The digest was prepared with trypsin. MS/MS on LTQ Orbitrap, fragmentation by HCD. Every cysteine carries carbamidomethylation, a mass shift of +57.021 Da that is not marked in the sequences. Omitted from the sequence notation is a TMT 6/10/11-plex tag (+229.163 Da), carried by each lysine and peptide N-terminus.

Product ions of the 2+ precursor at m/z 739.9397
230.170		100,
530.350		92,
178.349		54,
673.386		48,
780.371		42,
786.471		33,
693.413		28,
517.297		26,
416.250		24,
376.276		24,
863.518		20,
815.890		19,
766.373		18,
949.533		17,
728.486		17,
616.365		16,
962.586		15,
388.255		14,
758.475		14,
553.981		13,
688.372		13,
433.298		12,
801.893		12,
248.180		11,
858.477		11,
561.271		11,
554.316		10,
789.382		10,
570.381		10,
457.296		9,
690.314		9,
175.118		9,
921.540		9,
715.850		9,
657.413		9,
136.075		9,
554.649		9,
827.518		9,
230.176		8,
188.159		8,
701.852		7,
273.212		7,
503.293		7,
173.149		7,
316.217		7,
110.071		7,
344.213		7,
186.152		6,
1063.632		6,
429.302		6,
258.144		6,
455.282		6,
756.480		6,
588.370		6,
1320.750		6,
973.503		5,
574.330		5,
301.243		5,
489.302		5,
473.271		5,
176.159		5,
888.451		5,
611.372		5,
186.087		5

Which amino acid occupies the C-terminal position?
Lysine [K].

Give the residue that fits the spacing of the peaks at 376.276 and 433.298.
The gap equals 57.022 and corresponds to glycine (G), which has a residue mass of 57.021.

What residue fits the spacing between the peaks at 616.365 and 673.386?
The residue matching the gap of 57.021 is glycine (G), residue mass 57.021.

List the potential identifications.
{"WTVGLYPGK": 0.99}

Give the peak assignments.
376.276 y1 +K, 433.298 y2 +G, 530.350 y3 +P, 693.413 y4 +Y, 863.518 y6 +GL, 962.586 y7 +V, 1063.632 y8 +T, 416.250 b1 +W, 517.297 b2 +T, 616.365 b3 +V, 673.386 b4 +G, 786.471 b5 +L, 949.533 b6 +Y, 388.255 a1, 489.302 a2, 588.370 a3, 758.475 a5, 921.540 a6, 258.144 internal TVG, 136.075 immonium Y, 230.170 tag ion

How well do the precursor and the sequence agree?
The m/z should be 739.9422 in theory, so the error is -3.4 ppm.

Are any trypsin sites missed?
No missed cleavages.

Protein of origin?
Protein O-linked-mannose beta-1,4-N-acetylglucosaminyltransferase 2 (POMGNT2, Q8NAT1, Homo sapiens), residues 476 to 484.

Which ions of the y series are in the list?
y1, y2, y3, y4, y6, y7 and y8.